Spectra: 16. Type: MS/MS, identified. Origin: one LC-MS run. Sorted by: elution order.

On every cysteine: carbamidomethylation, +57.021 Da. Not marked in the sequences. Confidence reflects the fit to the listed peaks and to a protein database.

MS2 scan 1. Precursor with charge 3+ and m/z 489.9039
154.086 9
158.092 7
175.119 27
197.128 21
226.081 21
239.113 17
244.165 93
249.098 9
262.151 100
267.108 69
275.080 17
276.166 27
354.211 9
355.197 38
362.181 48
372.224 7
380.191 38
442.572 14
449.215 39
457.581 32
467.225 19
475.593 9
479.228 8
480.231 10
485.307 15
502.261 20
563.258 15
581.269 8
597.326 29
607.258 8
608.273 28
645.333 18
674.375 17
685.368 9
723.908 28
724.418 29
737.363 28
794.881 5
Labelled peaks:
y2+ 244.165
y3+ 372.224
y4+ 485.307
y5+ 645.333
b2+ 267.108
b3+ 380.191
b4+ 467.225
b5+ 581.269
y3-H2O+ 354.211
y3-NH3+ 355.197
b2-H2O+ 249.098
b3-H2O+ 362.181
b4-H2O+ 449.215
b5-H2O+ 563.258
a2+ 239.113
int. NC 275.080
Possible identities:
- HELSNQNCLQPK (high, 99%)
Modified residues: only the fixed ones; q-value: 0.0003; Protein's organism: Salmo salar

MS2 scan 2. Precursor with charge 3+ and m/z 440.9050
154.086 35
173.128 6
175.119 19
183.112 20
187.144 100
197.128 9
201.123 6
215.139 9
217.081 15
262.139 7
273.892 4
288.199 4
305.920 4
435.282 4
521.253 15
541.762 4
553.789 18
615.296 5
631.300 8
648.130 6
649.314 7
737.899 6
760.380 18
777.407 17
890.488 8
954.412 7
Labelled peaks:
y2+ 262.139
y5+ 521.253
y6+ 649.314
y7+ 777.407
y8+ 890.488
y10++ 553.789
b2+ 215.139
y6-H2O+ 631.300
y7-NH3+ 760.380
b2-H2O+ 197.128
a2+ 187.144
int. LS-CO 173.128
int. LS-H2O 183.112
int. LS 201.123
int. SE 217.081
Possible identities:
- TLSELKQTSADK (high, 99%)
Modified residues: none; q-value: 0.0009; Protein's organism: Salmo salar

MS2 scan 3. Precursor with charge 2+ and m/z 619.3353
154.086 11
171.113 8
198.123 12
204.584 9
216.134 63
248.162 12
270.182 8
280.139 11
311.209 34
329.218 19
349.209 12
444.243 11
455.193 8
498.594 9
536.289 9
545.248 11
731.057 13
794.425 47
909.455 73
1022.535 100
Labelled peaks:
y2+ 248.162
y3+ 349.209
y8+ 794.425
y9+ 909.455
y10+ 1022.535
b2+ 216.134
b3+ 329.218
b4+ 444.243
b2-H2O+ 198.123
b3-H2O+ 311.209
Possible identities:
- SKLDGTSSLTTK (fairly high, 90%)
Modified residues: none; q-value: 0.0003

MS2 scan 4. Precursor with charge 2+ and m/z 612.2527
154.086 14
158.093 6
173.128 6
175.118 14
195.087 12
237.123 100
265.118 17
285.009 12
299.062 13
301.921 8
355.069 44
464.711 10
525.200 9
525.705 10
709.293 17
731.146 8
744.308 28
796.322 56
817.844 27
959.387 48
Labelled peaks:
y1+ 175.118
y6+ 709.293
y7+ 796.322
y8+ 959.387
b2+ 265.118
y1-NH3+ 158.093
a2+ 237.123
Possible identities:
- TYYSCTSEGR (fairly high, 90%)
Modified residues: only the fixed ones; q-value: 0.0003

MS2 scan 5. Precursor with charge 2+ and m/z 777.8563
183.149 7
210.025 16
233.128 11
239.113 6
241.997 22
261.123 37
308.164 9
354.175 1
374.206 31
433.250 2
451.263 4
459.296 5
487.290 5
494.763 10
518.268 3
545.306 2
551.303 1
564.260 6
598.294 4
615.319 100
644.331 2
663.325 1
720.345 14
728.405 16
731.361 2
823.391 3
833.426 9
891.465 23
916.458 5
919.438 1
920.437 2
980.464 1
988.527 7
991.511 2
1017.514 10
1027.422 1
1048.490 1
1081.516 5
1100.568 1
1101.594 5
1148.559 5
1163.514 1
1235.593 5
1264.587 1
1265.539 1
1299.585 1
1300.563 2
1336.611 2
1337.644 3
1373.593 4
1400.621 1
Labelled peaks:
y4+ 564.260
y5+ 663.325
y6+ 720.345
y7+ 833.426
y8+ 980.464
y9+ 1081.516
y11+ 1299.585
y12+ 1400.621
y9-CH4SO+ 1017.514
y10-CH4SO+ 1148.559
y11-CH4SO+ 1235.593
Possible identities:
- GPTSMTM[+15.9949]LGVTCQR (fairly high, 90%)
Modified residues: oxidation on M7; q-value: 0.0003; Protein's organism: Salmo salar

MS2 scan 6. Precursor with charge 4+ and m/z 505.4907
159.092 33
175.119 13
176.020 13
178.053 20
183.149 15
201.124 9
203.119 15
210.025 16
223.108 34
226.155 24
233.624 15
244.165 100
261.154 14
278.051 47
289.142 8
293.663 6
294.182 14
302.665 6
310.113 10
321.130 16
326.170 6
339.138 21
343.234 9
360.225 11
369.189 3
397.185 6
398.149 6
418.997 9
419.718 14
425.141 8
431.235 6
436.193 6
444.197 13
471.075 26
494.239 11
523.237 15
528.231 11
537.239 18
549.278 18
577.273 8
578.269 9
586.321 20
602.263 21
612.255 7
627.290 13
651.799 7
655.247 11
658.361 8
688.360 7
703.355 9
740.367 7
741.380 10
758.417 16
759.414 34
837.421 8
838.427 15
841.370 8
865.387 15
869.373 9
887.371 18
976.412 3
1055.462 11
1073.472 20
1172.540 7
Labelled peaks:
y2+ 261.154
y3+ 360.225
y5+ 586.321
y5++ 293.663
b3+ 339.138
b4+ 436.193
b5+ 549.278
b11++ 602.263
b12++ 651.799
b3-H2O+ 321.130
Possible identities:
- SNHPIMVDGHDVMPEVNK (fairly high, 90%)
Modified residues: none; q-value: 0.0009; Protein's organism: Salmo salar

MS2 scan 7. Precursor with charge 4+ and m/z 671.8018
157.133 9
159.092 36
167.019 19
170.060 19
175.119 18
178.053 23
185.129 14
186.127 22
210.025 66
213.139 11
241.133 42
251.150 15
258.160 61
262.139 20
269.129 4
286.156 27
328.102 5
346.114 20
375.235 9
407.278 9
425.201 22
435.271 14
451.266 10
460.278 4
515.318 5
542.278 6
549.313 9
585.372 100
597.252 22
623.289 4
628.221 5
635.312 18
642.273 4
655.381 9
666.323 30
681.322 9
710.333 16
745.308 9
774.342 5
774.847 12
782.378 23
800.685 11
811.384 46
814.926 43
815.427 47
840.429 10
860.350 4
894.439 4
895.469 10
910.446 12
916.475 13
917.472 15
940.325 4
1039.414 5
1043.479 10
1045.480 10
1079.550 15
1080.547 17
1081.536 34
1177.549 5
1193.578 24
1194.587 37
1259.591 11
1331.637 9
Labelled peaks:
y2+ 262.139
y3+ 425.201
y5+ 597.252
y6+ 710.333
y7+ 811.384
y8+ 910.446
y11+ 1259.591
b2+ 286.156
a2+ 258.160
int. HVTI 451.266
immonium W 159.092
Possible identities:
- WVVSSAHCMHETPDHVTIGDYDK (fairly high, 90%)
Modified residues: only the fixed ones; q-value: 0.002; Protein's organism: Salmo salar

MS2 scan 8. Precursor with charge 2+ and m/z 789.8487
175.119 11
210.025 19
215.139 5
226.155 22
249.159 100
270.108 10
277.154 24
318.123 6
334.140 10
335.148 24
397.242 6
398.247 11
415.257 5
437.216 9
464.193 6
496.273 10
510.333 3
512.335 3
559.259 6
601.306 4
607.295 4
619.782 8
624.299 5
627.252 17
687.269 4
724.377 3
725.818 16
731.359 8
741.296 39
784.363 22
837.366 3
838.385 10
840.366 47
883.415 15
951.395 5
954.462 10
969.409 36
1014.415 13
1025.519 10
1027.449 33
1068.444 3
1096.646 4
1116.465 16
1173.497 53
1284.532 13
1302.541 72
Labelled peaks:
y1+ 175.119
y2+ 335.148
y3+ 464.193
y4+ 627.252
y5+ 741.296
y6+ 840.366
y7+ 969.409
y8+ 1116.465
y9+ 1173.497
y10+ 1302.541
b2+ 277.154
b7+ 838.385
y2-NH3+ 318.123
y7-H2O+ 951.395
y10-H2O+ 1284.532
a2+ 249.159
int. EGF 334.140
Possible identities:
- YIEGFEVNYECR (high, 99%)
Modified residues: only the fixed ones; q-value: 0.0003

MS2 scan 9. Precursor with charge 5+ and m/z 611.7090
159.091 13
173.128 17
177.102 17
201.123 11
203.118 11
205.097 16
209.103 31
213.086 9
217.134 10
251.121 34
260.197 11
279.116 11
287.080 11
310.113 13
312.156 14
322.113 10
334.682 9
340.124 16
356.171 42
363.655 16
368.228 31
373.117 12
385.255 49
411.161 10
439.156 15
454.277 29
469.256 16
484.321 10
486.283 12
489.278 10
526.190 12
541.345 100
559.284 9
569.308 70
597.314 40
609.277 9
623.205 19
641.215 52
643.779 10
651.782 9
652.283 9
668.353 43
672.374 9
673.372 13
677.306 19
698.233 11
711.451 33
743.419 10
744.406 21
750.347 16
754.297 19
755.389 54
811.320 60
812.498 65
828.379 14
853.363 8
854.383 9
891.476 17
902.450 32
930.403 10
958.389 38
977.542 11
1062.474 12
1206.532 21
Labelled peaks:
y3+ 385.255
y4+ 484.321
y5+ 541.345
y7+ 711.451
y8+ 812.498
b2+ 209.103
b3+ 356.171
b4+ 469.256
b5+ 597.314
b6+ 668.353
b6++ 334.682
b7+ 828.379
y3-NH3+ 368.228
int. CPD 373.117
Possible identities:
- AHFLQACPDCLVMHFSNTITVAGVPIR (fairly high, 90%)
Modified residues: only the fixed ones; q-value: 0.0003; Protein's organism: Salmo salar

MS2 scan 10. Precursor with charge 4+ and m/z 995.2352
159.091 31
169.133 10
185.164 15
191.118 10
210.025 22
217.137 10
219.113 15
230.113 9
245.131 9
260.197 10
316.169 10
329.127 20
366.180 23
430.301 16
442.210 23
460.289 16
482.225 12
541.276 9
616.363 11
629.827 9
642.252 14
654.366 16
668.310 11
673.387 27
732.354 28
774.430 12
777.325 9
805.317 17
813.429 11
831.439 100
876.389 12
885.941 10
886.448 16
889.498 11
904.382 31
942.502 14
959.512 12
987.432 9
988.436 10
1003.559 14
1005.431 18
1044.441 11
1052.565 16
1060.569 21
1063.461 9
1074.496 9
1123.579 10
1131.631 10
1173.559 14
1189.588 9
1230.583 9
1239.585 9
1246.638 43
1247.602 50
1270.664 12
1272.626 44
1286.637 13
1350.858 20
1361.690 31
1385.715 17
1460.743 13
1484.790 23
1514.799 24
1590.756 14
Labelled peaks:
y2+ 260.197
y4+ 430.301
y6+ 616.363
y7+ 673.387
y8+ 774.430
y10+ 959.512
y11+ 1060.569
y12+ 1189.588
y13+ 1246.638
y16+ 1590.756
y24++ 1247.602
b5+ 541.276
b6+ 654.366
b10+ 1123.579
b11+ 1286.637
b12+ 1385.715
b13+ 1484.790
y10-NH3+ 942.502
b15-NH3++ 831.439
a2+ 185.164
int. TQ 230.113
int. PAC 329.127
int. LPAC 442.210
int. PPGTE 482.225
int. PPGTEC 642.252
int. PACLPE 668.310
int. PEKDYV 732.354
immonium W 159.091
Possible identities:
- VLPACLPEKDYVVPPGTECYVTGWGETQGTGGEGLLK (fairly high, 90%)
Modified residues: only the fixed ones; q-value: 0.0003; Protein's organism: Salmo salar

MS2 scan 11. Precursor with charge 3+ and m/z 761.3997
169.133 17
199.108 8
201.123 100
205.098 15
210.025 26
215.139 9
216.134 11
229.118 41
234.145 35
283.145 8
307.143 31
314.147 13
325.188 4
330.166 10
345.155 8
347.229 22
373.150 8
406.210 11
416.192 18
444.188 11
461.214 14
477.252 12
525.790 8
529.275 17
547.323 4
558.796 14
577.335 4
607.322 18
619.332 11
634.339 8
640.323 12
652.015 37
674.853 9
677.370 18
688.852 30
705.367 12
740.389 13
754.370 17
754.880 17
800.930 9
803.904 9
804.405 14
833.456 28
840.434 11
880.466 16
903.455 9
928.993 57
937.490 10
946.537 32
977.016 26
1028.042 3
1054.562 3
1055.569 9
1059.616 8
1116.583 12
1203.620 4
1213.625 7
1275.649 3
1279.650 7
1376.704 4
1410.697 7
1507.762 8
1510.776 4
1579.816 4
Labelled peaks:
y2+ 234.145
y3+ 347.229
y5+ 577.335
y7+ 903.455
y13++ 800.930
y17++ 977.016
b2+ 229.118
b3+ 330.166
y2-H2O+ 216.134
y4-NH3++ 215.139
a2+ 201.123
Possible identities:
- DITPPGTPRPAYIYYMVLSK (fairly high, 90%)
Modified residues: none; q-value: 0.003
Looks chimeric with: FGANAILGVSLAVCK (2+), giving b2+ 205.098, y2+ 307.143, y3+ 406.210, b5+ 461.214, y4+ 477.252, y8+ 833.456, y9+ 946.537, y10+ 1059.616

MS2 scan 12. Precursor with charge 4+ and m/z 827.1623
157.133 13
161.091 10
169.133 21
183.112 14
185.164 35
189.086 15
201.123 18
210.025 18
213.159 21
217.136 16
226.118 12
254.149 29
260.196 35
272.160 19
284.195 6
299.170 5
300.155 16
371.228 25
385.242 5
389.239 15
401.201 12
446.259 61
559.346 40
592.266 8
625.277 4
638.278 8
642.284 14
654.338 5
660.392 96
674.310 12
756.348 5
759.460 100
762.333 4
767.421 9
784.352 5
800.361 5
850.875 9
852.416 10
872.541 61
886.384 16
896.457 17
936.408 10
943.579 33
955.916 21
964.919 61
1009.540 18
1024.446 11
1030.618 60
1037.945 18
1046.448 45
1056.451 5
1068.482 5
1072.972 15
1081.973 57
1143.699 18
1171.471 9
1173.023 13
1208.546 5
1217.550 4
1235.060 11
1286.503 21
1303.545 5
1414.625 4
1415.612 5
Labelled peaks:
y2+ 260.196
y3+ 389.239
y4+ 446.259
y5+ 559.346
y6+ 660.392
y7+ 759.460
y8+ 872.541
y9+ 943.579
y10+ 1030.618
y11+ 1143.699
b2+ 189.086
b7+ 642.284
b11+ 1056.451
b12+ 1171.471
b13+ 1286.503
b19++ 936.408
b20++ 964.919
b21++ 1046.448
b22++ 1081.973
b25++ 1217.550
y3-H2O+ 371.228
b20-H2O++ 955.916
b21-NH3++ 1037.945
b22-H2O++ 1072.972
b24-H2O++ 1173.023
b25-H2O++ 1208.546
a2+ 161.091
int. LS-H2O 183.112
int. LV-CO 185.164
int. LS 201.123
int. LV 213.159
int. ALS-H2O 254.149
int. ALS 272.160
int. ALV 284.195
int. VEA 300.155
int. LSAL 385.242
int. VEAT 401.201
Possible identities:
- TSTGGTHWGGNDDKGVEATGYALSALVTLGELK (high, 99%)
Modified residues: none; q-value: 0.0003; Protein's organism: Salmo salar

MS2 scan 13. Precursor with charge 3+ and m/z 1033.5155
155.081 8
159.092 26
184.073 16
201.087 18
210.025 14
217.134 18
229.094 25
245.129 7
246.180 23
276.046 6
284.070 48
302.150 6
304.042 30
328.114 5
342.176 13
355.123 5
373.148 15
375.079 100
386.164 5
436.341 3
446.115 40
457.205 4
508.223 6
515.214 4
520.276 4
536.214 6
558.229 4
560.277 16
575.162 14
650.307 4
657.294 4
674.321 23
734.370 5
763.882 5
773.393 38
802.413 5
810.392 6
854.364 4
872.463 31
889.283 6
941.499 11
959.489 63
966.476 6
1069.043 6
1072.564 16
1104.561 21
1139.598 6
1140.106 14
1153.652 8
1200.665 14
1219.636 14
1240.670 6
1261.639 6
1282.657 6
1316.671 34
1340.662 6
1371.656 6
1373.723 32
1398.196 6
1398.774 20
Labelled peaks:
y5+ 560.277
y6+ 674.321
y7+ 773.393
y8+ 872.463
y9+ 959.489
y10+ 1072.564
y11+ 1219.636
y12+ 1316.671
y13+ 1373.723
b2+ 229.094
b3+ 342.176
b4+ 457.205
y6-NH3+ 657.294
b22-NH3++ 1261.639
int. GPF 302.150
int. GEQA 386.164
immonium W 159.092
Possible identities:
- NNIDFTFEKETSLWGPFLSVVNGEQAR (fairly high, 90%)
Modified residues: none; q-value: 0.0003; Protein's organism: Salmo salar

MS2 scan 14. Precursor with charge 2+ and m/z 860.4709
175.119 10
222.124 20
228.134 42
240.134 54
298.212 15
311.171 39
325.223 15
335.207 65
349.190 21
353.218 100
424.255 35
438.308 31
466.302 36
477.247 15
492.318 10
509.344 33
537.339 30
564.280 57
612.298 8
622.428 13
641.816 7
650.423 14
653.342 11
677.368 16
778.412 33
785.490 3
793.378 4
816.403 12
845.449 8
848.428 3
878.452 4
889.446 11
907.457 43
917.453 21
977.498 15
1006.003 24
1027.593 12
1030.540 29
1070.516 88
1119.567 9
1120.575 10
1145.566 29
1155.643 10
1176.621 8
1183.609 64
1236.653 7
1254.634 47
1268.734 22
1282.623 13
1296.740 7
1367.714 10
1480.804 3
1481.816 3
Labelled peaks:
y3+ 349.190
y4+ 477.247
y5+ 564.280
y6+ 677.368
y7+ 778.412
y8+ 907.457
y9+ 1070.516
y10+ 1183.609
y11+ 1254.634
y12+ 1367.714
y13+ 1480.804
b2+ 240.134
b3+ 353.218
b4+ 466.302
b5+ 537.339
b6+ 650.423
y8-H2O+ 889.446
b2-H2O+ 222.124
b3-H2O+ 335.207
a3+ 325.223
a4+ 438.308
a5+ 509.344
a6+ 622.428
int. LLA 298.212
y13+ iso1 1481.816
Possible identities:
- [-17.0265]-QKLLALYETISQAMK (high, 99%)
Modified residues: cyclisation to pyroglutamate on the N-terminus; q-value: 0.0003

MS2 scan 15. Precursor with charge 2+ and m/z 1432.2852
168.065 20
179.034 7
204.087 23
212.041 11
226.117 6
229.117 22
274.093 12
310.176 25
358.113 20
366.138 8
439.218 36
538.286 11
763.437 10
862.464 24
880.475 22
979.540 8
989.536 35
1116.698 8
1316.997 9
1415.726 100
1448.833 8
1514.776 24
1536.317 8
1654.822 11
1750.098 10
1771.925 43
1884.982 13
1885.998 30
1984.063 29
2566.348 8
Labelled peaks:
y6+ 763.437
y8+ 989.536
y12+ 1415.726
y13+ 1514.776
y16+ 1771.925
y17+ 1884.982
y18+ 1984.063
b3+ 310.176
b4+ 439.218
b5+ 538.286
b8+ 880.475
b9+ 979.540
b14+ 1448.833
b8-H2O+ 862.464
int. QP 226.117
int. VE 229.117
Possible identities:
- [-17.0265]-QVVEVDKVVLGSLVPNSQPETFINIR (fairly high, 90%)
Modified residues: cyclisation to pyroglutamate on the N-terminus; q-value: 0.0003; Protein's organism: Salmo salar

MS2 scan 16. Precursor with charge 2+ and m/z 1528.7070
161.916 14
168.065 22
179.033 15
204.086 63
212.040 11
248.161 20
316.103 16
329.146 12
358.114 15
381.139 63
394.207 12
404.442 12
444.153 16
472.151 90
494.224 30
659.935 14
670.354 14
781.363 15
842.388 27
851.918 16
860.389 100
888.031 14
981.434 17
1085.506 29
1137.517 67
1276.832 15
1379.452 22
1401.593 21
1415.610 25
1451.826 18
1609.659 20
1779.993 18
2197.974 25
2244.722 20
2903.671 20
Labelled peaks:
y2+ 248.161
y6+ 781.363
y8+ 981.434
y10+ 1137.517
y12+ 1415.610
b4+ 472.151
b7+ 860.389
b9+ 1085.506
b7-H2O+ 842.388
a4+ 444.153
int. PQPA 394.207
Possible identities:
- [-17.0265]-QAECLKFPQPAQFIYDGVAEFCPETK (fairly high, 90%)
Modified residues: cyclisation to pyroglutamate on the N-terminus; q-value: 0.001; Protein's organism: Salmo salar

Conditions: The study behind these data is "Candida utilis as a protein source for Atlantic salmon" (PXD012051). Source species: Salmo salar. Protein cleavage by trypsin. The mass spectrometer was Q Exactive.